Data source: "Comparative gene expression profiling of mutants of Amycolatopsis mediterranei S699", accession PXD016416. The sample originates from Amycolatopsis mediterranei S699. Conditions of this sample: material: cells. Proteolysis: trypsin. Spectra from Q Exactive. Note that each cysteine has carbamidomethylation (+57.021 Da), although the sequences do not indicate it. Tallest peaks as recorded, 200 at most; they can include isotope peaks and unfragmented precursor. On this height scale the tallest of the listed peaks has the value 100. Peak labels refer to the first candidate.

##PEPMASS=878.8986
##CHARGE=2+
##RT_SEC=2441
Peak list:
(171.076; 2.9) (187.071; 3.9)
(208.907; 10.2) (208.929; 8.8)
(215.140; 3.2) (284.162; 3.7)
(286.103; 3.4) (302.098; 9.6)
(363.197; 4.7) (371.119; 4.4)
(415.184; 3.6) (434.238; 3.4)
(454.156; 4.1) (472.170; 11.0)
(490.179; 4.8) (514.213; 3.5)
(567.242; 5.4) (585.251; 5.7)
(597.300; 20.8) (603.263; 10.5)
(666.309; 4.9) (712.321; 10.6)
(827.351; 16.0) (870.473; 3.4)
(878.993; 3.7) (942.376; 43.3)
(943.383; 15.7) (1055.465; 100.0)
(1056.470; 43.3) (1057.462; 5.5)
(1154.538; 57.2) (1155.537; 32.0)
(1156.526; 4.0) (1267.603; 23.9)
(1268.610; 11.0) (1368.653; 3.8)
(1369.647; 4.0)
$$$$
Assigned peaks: y3 (363.197), y4 (434.238), y5 (597.300), y6 (712.321), y7 (827.351), y8 (942.376), y9 (1055.465), y10 (1154.538), y11 (1267.603), y12 (1368.653), b2 (187.071), b3 (302.098), b5 (490.179), b6 (603.263), b4-H2O (371.119), b5-H2O (472.170), b6-H2O (585.251), internal TL (215.140), y8 M+1 (943.383), y9 M+1 (1056.470), y10 M+1 (1155.537), y11 M+1 (1268.610), y12 M+1 (1369.647)
Call: ADDSTLVLDDDYASTR (prob. 99%)
Modifications: none; Formula: C72H113N19O32; Explained intensity: 87%; Cleavages seen: 12 of 15; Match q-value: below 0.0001; Species: Amycolatopsis mediterranei; Observed mass: 1755.783 Da